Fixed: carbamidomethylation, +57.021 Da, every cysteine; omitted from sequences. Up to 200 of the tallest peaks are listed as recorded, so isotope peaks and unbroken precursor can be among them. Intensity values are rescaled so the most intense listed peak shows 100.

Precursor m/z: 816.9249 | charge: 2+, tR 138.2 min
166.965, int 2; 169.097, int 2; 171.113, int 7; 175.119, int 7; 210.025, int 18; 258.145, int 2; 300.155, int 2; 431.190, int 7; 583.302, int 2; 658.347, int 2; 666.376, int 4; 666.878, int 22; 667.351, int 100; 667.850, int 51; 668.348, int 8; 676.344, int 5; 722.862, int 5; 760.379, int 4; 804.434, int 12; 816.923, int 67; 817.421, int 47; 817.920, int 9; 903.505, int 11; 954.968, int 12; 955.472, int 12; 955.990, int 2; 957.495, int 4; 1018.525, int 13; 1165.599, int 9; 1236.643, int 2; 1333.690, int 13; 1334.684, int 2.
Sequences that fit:
* LGEPAFDVKECVLR: 99%
Modifications: only the fixed ones | Formula: C72H117N19O22S | Share of listed intensity explained: 84% | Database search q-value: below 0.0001 | From protein: DNA-directed RNA polymerase subunit beta (rpoB, Q88QP2) | Position in protein: 79-92 | Protein's organism: Pseudomonas putida | Neutral mass: 1631.835 Da
Assigned peaks: 169.10: internal PA, 171.11: b2, 175.12: y1, 258.15: internal KE, 300.16: b3, 431.19: internal PAFD, 583.30: y9^2, 658.35: y11-H2O^2, 667.35: y11^2, 667.85: y11^2+i, 668.35: y11^2+2i, 676.34: y5, 722.86: y12-H2O^2, 760.38: y13^2, 804.43: y6, 816.92: precursor^2, 817.42: precursor^2+i, 817.92: precursor^2+2i, 903.51: y7, 957.50: b9, 1018.53: y8, 1165.60: y9, 1236.64: y10, 1333.69: y11, 1334.68: y11+i

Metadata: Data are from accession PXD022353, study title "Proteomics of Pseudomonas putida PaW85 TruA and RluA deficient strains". In terms of species, the sample is from Pseudomonas putida KT2440. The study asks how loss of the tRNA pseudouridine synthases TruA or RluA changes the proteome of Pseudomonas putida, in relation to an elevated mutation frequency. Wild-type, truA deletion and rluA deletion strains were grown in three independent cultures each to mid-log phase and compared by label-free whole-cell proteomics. Experimental condition: strain: PaW85 (KT2440 isogenic); material: whole cells; genotype: rluA deletion; medium: M9 glucose + casamino acids; time: mid-log phase. Digestion enzyme: trypsin. Source instrument: LTQ Orbitrap XL.